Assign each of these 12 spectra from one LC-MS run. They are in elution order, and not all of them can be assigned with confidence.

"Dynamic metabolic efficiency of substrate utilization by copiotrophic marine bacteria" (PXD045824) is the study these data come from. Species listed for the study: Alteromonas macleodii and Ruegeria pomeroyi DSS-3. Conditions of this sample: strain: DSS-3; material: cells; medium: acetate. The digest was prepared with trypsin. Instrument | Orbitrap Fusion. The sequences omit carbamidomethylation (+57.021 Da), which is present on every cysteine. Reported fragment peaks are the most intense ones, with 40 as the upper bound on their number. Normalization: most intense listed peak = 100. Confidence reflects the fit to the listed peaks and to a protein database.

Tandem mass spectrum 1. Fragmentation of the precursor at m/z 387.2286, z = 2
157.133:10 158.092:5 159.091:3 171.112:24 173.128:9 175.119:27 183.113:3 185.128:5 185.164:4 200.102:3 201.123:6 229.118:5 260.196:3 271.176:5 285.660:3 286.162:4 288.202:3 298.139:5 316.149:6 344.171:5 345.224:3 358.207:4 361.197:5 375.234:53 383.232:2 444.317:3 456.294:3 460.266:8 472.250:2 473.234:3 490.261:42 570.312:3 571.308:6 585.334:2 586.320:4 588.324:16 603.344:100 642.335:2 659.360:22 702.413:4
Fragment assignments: y1+ at 175.119, y2+ at 288.202, y3+ at 375.234, y4+ at 490.261, y5+ at 603.344, y6+ at 702.413, b2+ at 171.112, y1-NH3+ at 158.092, y2-NH3+ at 271.176, y3-NH3+ at 358.207, y4-H2O+ at 472.250, y4-NH3+ at 473.234, y5-H2O+ at 585.334, y5-NH3+ at 586.320, internal SI-CO at 173.128, internal SI-H2O at 183.113, internal SI at 201.123, internal LD at 229.118, internal LDS-H2O at 298.139, internal LDS at 316.149
Rank 1: AVLDSIR
ID confidence: 0.99
Cleavages seen: 6 of 6

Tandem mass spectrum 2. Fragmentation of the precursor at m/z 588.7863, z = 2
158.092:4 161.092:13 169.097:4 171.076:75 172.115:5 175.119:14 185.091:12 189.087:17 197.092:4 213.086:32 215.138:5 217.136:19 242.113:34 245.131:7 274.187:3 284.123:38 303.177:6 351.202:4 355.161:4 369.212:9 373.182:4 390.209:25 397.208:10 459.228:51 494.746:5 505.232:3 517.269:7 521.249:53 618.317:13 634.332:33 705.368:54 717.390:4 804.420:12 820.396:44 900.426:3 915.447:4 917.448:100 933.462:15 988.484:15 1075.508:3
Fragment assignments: y1+ at 175.119, y3+ at 303.177, y4+ at 390.209, y5+ at 521.249, y6+ at 634.332, y7+ at 705.368, y8+ at 820.396, y9+ at 917.448, y9++ at 459.228, y10+ at 988.484, y10++ at 494.746, y11+ at 1075.508, b2+ at 189.087, y1-NH3+ at 158.092, y4-NH3+ at 373.182, y9-NH3+ at 900.426, b2-H2O+ at 171.076, b3-H2O+ at 242.113, a2+ at 161.092, internal AP at 169.097, internal PD-CO at 185.091, internal PD at 213.086, internal LM-CO at 217.136, internal LM at 245.131, internal APD at 284.123, internal APDA at 355.161, internal PDAL at 397.208
Rank 1: TSAPDALMSGAR
ID confidence: 0.99
Cleavages seen: 10 of 11

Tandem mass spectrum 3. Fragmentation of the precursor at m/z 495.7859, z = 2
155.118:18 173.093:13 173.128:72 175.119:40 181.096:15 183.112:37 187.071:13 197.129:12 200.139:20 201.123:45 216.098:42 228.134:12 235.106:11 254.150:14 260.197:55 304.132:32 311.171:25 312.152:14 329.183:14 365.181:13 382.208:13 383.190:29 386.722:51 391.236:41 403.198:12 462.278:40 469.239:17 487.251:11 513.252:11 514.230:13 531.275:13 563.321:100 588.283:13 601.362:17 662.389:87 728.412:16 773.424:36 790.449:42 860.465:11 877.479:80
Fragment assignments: y2+ at 260.197, y3+ at 391.236, y4+ at 462.278, y5+ at 563.321, y6+ at 662.389, y7+ at 790.449, y8+ at 877.479, b2+ at 201.123, b3+ at 329.183, y7-NH3+ at 773.424, y7-H2O++ at 386.722, b2-H2O+ at 183.112, b3-H2O+ at 311.171, b3-NH3+ at 312.152, a2+ at 173.128, internal TA at 173.093, internal QV-CO at 200.139, internal SQ at 216.098, internal QV at 228.134, internal TAM at 304.132, internal VTAM at 403.198
Rank 1: LSQVTAMLK
ID confidence: 0.99
Cleavages seen: 7 of 8

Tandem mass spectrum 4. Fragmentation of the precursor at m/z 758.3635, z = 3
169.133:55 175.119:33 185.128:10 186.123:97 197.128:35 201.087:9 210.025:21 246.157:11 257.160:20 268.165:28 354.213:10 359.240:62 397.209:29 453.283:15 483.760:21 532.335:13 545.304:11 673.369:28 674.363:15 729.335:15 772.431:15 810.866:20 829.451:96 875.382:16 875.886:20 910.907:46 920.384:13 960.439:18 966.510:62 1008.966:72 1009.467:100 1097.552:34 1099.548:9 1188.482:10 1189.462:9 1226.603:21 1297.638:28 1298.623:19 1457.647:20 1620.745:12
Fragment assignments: y1+ at 175.119, y2+ at 246.157, y3+ at 359.240, y5+ at 545.304, y6+ at 673.369, y7+ at 772.431, y8+ at 829.451, y9+ at 966.510, y9++ at 483.760, y10+ at 1097.552, y11+ at 1226.603, y12+ at 1297.638, y13++ at 729.335, y14++ at 810.866, y15++ at 875.382, y16++ at 910.907, y17++ at 960.439, y18++ at 1008.966, b3+ at 257.160, b4+ at 354.213, b5+ at 453.283, internal PV-CO at 169.133, internal IA at 185.128, internal GK at 186.123, internal PV at 197.128, internal AE at 201.087, internal PVA at 268.165, internal PVAE at 397.209, y15++ iso1 at 875.886, y18++ iso1 at 1009.467
Rank 1: AGKPVAEYCAEMHGVQADIAR
ID confidence: 0.99
Cleavages seen: 17 of 20

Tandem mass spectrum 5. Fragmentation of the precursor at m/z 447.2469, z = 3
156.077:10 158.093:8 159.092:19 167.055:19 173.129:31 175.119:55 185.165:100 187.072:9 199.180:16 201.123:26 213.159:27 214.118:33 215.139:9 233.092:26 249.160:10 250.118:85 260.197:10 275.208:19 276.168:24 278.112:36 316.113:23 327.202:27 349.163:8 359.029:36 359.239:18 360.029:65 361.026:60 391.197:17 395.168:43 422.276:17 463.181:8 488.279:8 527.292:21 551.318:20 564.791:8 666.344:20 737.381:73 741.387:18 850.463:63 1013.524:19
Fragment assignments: y2+ at 275.208, y3+ at 422.276, y4+ at 551.318, y5+ at 666.344, y6+ at 737.381, y7+ at 850.463, y8+ at 1013.524, b2+ at 213.159, b3+ at 327.202, a2+ at 185.165, internal ADE at 316.113, internal NYL at 391.197, internal ADEF at 463.181
Rank 1: IVNYLADEFKK
ID confidence: 0.99
Cleavages seen: 8 of 10

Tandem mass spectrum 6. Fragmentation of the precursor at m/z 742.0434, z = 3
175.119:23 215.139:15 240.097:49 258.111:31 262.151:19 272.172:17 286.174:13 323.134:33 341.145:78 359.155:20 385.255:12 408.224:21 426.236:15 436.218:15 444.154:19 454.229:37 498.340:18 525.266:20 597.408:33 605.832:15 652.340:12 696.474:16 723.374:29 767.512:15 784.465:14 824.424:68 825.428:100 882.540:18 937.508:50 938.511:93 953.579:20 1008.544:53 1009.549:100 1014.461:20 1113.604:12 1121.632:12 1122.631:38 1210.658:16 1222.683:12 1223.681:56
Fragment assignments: y1+ at 175.119, y2+ at 272.172, y3+ at 385.255, y4+ at 498.340, y5+ at 597.408, y6+ at 696.474, y7+ at 767.512, y8+ at 882.540, y9+ at 953.579, y10+ at 1113.604, y11+ at 1210.658, y11++ at 605.832, b10+ at 1014.461
Rank 1: GFHTVAQSDAPCADAVVILPR
ID confidence: 0.99
Cleavages seen: 11 of 20

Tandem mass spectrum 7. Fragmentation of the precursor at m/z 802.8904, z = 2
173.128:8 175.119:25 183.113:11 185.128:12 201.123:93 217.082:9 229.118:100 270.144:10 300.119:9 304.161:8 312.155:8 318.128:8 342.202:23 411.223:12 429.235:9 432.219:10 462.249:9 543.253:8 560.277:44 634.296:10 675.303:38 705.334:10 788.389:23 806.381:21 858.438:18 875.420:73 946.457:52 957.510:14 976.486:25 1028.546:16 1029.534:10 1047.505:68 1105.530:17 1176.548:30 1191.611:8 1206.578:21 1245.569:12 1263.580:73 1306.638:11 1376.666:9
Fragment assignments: y1+ at 175.119, y2+ at 304.161, y3+ at 432.219, y4+ at 560.277, y5+ at 675.303, y6+ at 788.389, y7+ at 875.420, y8+ at 946.457, y9+ at 1047.505, y10+ at 1176.548, y11+ at 1263.580, y12+ at 1376.666, b2+ at 229.118, b3+ at 342.202, b4+ at 429.235, y4-NH3+ at 543.253, y11-H2O+ at 1245.569, b4-H2O+ at 411.223, a2+ at 201.123, internal SE at 217.082, internal SET-H2O at 300.119, internal SET at 318.128
Rank 1: DLLSETASLDQQER
ID confidence: 0.50
Could also be: DLLSETASIDQQER (0.50)

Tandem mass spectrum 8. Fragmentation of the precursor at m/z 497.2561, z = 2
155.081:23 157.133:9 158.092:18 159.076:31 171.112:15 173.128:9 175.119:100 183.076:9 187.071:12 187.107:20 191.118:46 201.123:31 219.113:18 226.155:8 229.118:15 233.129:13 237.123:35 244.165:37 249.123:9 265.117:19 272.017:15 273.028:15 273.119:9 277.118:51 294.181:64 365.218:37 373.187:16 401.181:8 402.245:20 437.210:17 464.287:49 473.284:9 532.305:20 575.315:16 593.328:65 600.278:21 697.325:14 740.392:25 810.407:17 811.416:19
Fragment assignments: y2+ at 294.181, y3+ at 365.218, y4+ at 464.287, y5+ at 593.328, y6+ at 740.392, b2+ at 183.076, b4+ at 401.181, y5-H2O+ at 575.315, a2+ at 155.081, a4+ at 373.187
Rank 1: [Gln->pyro-Glu]-QAAFEVAFK
ID confidence: 0.99
Cleavages seen: 6 of 8

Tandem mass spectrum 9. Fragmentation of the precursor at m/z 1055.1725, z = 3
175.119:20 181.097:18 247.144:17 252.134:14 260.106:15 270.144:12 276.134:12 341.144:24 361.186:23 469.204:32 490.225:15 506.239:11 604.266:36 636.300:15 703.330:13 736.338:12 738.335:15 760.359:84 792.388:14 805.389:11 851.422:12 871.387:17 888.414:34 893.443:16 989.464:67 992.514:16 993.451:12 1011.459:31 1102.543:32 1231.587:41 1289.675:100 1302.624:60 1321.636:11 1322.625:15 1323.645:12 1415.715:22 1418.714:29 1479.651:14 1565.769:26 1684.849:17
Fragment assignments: y1+ at 175.119, y3+ at 361.186, y3++ at 181.097, y4+ at 490.225, y5+ at 604.266, y6+ at 703.330, y7+ at 760.359, y8+ at 888.414, y9+ at 989.464, y10+ at 1102.543, y11+ at 1231.587, y12+ at 1302.624, y13+ at 1415.715, y16+ at 1684.849, b2+ at 247.144, b4+ at 506.239, b6+ at 736.338, b8+ at 1011.459, b13+ at 1479.651, y8-NH3+ at 871.387, b8-H2O+ at 993.451, internal PTA-H2O at 252.134, internal MQ at 260.106, internal PTA at 270.144, internal FQ at 276.134, internal DQP at 341.144, internal PAGDQ at 469.204
Rank 1: FVMQTEFQPAGDQPTAIAELTQGVNEGER
ID confidence: 0.99
Cleavages seen: 17 of 28

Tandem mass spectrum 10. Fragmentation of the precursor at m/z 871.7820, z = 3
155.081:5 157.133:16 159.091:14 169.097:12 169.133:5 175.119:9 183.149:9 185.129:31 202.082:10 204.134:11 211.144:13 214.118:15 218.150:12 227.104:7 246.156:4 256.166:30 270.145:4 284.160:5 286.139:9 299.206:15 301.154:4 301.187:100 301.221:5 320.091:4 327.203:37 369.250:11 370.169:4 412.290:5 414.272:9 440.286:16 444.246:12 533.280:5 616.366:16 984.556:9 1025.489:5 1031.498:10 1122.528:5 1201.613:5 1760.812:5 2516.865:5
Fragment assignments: y2+ at 204.134, y3+ at 301.187, y4+ at 414.272, y11+ at 1201.613, b2+ at 185.129, b3+ at 256.166, b4+ at 327.203, b5+ at 440.286, y3-NH3+ at 284.160, a2+ at 157.133, a4+ at 299.206, a5+ at 412.290, internal PG at 155.081, internal IP-CO at 183.149, internal IP at 211.144, internal AAA at 214.118, internal GDL at 286.139, internal AAIL at 369.250, imm. W at 159.091
Rank 1: IAAAILGAMEVDEKGDLANWMIPGK
ID confidence: 0.90
Cleavages seen: 8 of 24

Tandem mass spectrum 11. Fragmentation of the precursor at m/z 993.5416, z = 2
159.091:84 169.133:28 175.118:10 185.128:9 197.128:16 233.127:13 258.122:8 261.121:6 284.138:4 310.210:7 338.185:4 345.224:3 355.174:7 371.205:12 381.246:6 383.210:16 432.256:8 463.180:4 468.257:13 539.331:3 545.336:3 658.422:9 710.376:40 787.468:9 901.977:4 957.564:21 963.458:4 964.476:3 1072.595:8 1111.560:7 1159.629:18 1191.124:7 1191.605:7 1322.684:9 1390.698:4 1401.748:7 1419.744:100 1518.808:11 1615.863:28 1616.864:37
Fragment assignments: y1+ at 175.118, y3+ at 345.224, y4+ at 432.256, y5+ at 545.336, y6+ at 658.422, y7+ at 787.468, y9+ at 957.564, y10+ at 1072.595, y11+ at 1159.629, y12+ at 1322.684, y13+ at 1419.744, y13++ at 710.376, y14+ at 1518.808, y15+ at 1615.863, b2+ at 185.128, b3+ at 371.205, b4+ at 468.257, internal PV-CO at 169.133, internal PV at 197.128, internal PY-CO at 233.127, internal AW at 258.122, internal PY at 261.121, internal WP at 284.138, internal AWP at 355.174, internal PYSD at 463.180, imm. W at 159.091, y15+ iso1 at 1616.864
Rank 1: IAWPVPYSDGLEILSGLR
ID confidence: 0.99
Cleavages seen: 14 of 17

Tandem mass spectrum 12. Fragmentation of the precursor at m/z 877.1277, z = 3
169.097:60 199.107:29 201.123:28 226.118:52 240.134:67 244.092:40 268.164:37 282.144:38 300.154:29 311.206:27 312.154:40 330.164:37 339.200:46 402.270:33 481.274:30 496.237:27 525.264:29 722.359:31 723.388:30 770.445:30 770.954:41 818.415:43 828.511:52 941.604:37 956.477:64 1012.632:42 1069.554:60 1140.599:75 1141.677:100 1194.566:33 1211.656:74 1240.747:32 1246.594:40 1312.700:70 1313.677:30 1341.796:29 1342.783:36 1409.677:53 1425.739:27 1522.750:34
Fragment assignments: y5+ at 525.264, y8+ at 818.415, y12+ at 1246.594, y13+ at 1409.677, y14+ at 1522.750, b3-H2O+ at 268.164
Rank 1: ATLPAAVAALEVIYAEEVGHVAYGSK
ID confidence: 0.60
Could also be: anything else (0.40)